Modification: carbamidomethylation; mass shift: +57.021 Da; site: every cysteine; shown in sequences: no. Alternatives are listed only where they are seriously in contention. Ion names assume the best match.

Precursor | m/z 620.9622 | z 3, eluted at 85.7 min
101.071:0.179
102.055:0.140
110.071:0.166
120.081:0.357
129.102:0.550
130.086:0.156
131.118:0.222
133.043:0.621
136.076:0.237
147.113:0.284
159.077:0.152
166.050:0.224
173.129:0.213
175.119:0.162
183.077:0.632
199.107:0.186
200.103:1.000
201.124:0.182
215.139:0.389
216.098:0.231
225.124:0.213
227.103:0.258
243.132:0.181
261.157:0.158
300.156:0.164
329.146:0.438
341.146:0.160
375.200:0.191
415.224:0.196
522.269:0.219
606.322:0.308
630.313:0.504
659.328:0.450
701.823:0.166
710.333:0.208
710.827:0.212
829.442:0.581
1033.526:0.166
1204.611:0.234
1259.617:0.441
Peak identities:
y1 +K 147.113
y2 +N 261.157
y3 +N 375.200
y4 +F 522.269
y5 +H 659.328
y8 +NFI 1033.526
y10 +PE 1259.617
y10++ 630.313
y11++ +C 710.333
b2 +AQ 200.103
b3 +E 329.146
y1-H2O 129.102
y1-NH3 130.086
y11-NH3++ 701.823
b2-NH3 183.077
int. PE-CO 199.107
int. EL-CO 215.139
int. EL-H2O 225.124
int. PE 227.103
int. EL 243.132
int. PEN 341.146
Imm-Q 101.071
Imm-E 102.055
Imm-H 110.071
Imm-F 120.081
Imm-C(cam) 133.043
Possible sequences: {"AQELCPENFIHFNNK": "firm, 99%"}
Modified residues: only the fixed ones
Molecular formula: C82H121N23O25S
Theoretical neutral mass: 1859.8625 Da
Mass error: +1.2 ppm
Intensity explained: 72%
Cleavages seen: 10 of 14
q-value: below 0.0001
Protein: Probable ATP-dependent RNA helicase DDX60 (DDX60, Q8IY21)
Taxon: Homo sapiens
Measured neutral mass: 1859.865 Da
Residues the ladder does not order: A1-Q2, P6-E7, N8-I10

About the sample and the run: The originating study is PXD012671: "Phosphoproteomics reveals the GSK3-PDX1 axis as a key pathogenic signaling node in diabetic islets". Species listed for the study: Homo sapiens and Mus musculus. Sample details: material: pancreatic islets. Digested with trypsin. Acquisition details: instrument Q Exactive, fragmentation HCD.